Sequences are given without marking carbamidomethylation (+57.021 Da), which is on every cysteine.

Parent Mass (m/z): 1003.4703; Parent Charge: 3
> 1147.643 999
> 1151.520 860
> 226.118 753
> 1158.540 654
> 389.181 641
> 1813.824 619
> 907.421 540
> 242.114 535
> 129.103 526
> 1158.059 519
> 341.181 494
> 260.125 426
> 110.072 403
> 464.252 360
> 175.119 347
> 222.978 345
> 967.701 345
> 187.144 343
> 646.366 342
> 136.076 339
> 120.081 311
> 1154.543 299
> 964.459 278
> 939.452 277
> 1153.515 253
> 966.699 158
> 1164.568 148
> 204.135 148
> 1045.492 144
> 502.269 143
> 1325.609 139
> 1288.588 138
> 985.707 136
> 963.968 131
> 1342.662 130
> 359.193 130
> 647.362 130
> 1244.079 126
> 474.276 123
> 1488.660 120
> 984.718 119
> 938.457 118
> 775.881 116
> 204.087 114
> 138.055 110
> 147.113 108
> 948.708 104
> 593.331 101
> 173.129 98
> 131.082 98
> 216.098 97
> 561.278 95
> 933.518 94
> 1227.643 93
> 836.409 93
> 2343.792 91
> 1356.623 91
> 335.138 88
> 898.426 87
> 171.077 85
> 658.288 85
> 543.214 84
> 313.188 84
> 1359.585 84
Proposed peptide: SATVYGNPQYLPLDEAHPTGGCTNPYGK selected as M+1
Assignment confidence: possible, 40%
Other contenders: SATVYGNPQ(+0.98)YLPLDEAHPTGGCTNPYGK - possible, 40%; SATVYGN(+0.98)PQYLPLDEAHPTGGCTNPYGK - unlikely, 10%
Species: Homo sapiens
Precursor neutral mass: 3007.389 Da (M+1 peak)
Peak identities for the first candidate: y1 (147.113) | y2 (204.135) | y4 (464.252) | y11 (1151.520) | y12 (1288.588) | y14 (1488.660) | y17 (1813.824) | y17²⁺ (907.421) | y18²⁺ (963.968) | y19²⁺ (1045.492) | y21²⁺ (1158.059) | b3 (260.125) | b4 (359.193) | y1-H2O (129.103) | b3-H2O (242.114) | b4-H2O (341.181) | a2 (131.082) | TGG internal (216.098) | YGN internal (335.138) | PQY internal (389.181) | PQYL internal (502.269) | imm H (110.072) | imm Y (136.076)

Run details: The biological source of the sample is Homo sapiens. Sample conditions: material: liver tissue; method: LC-MS/MS, Q Exactive HF. Fragment ions were generated by HCD.